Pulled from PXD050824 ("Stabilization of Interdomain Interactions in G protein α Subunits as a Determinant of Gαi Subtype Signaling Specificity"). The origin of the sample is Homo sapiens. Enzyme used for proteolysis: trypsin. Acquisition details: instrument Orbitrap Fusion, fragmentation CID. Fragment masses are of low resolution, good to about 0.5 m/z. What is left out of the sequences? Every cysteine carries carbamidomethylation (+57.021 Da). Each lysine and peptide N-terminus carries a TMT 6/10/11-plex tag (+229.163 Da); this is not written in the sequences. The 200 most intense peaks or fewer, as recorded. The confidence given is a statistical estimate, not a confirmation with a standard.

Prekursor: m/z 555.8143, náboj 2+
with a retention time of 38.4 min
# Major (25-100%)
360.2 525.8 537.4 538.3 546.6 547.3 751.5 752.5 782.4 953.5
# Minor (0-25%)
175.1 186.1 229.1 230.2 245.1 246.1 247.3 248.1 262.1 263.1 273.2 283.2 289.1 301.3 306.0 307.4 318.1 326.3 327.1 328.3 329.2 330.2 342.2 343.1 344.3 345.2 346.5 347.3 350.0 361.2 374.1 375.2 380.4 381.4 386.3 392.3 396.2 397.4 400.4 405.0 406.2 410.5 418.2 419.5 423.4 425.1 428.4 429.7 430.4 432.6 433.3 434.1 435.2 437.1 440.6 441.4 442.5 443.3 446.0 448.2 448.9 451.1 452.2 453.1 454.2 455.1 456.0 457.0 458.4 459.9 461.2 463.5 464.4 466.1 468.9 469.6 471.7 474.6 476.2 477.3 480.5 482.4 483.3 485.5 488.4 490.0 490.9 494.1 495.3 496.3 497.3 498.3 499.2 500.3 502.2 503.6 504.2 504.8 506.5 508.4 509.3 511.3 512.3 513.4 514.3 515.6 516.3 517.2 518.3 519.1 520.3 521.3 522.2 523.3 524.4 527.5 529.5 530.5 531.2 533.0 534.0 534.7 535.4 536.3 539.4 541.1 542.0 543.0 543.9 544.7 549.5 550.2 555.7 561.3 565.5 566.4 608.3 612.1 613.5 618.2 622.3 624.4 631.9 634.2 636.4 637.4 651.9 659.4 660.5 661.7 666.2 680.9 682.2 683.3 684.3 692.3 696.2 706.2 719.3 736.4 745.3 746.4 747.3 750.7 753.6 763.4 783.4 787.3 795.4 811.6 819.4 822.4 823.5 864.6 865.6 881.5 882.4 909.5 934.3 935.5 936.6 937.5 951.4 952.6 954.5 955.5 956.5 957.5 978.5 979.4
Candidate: VVHADNAR
Confidence: very strong, 99%
Modified residues: only the fixed ones; Mass error: -0.4 ppm; Share of listed intensity explained: 29%; Cleavages seen: 7 of 7; Precursor neutral mass: 1109.614 Da; Order not fixed by the main ion series: none
Fragment assignments: y1 = 175.1 | y2 = 246.1 | a1 = 301.3 | b1 = 329.2 | y3 = 360.2 | y3 iso1 = 361.2 | b2 = 428.4 | b7++ = 468.9 | a3 = 537.4 | p-H2O++ = 546.6 | b3 = 565.5 | b3 iso1 = 566.4 | b4 = 636.4 | y6 = 683.3 | b5 = 751.5 | b5 iso1 = 752.5 | y7 = 782.4 | b6 = 865.6 | b7 = 936.6